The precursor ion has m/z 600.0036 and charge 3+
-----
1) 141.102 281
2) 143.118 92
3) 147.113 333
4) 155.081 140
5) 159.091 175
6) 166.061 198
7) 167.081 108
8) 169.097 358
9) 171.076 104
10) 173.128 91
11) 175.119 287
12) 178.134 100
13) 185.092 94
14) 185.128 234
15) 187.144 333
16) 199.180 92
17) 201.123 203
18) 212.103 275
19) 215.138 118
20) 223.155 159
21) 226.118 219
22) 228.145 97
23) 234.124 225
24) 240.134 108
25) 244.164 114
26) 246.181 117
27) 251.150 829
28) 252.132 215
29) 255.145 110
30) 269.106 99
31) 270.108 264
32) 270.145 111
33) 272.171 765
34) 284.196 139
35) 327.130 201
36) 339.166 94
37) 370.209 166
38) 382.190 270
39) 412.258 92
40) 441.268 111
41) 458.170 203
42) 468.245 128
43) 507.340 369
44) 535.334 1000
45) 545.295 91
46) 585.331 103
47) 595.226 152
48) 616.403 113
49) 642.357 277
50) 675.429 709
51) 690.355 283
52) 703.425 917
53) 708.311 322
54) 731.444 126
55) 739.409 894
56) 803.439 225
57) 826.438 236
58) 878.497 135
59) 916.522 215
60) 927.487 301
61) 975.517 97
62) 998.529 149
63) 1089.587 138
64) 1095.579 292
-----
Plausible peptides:
#1 RAPPLPAPATSPGALEPR | 0.99
Mods: none | Chemical formula: C80H132N24O23 | Calculated monoisotopic mass: 1796.9897 Da | Error: -0.4 ppm | Intensity explained: 49% | From protein: F-box/WD repeat-containing protein 9 (FBXW9, A0A9L0TU00) | Position in protein: 49-66 | Organism: Equus caballus | Precursor neutral mass: 1796.989 Da | Order not shown by the fragments: R1-A2, P3-L5, P6-A7, A14-E16
Annotation: 175.119 -> y1+, 272.171 -> y2+, 585.331 -> y5+, 642.357 -> y6+, 739.409 -> y7+, 370.209 -> y7++, 826.438 -> y8+, 927.487 -> y9+, 998.529 -> y10+, 1095.579 -> y11+, 228.145 -> b2+, 535.334 -> b5+, 703.425 -> b7+, 255.145 -> y2-NH3+, 803.439 -> b17-H2O++, 507.340 -> a5+, 675.429 -> a7+, 226.118 -> internal-PGA, 240.134 -> internal-APA, 252.132 -> internal-PAT-H2O, 270.145 -> internal-PAT, 468.245 -> internal-PGALE

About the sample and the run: The sample material stems from Equus caballus. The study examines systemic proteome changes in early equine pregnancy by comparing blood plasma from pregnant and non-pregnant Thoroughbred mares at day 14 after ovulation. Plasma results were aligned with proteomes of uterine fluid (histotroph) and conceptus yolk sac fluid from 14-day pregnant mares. Plasma lysed in Na2CO3 with inhibitors, sonicated, urea/thiourea denatured, reduced (DTT), alkylated (iodoacetamide), Lys-C/trypsin digested, lipids precipitated with formic acid, desalted; processed in batches of 12; LC-MS/MS on Orbitrap (Exactive Plus / Exploris 480). Cleavage enzyme: trypsin. The method of fragmentation was HCD.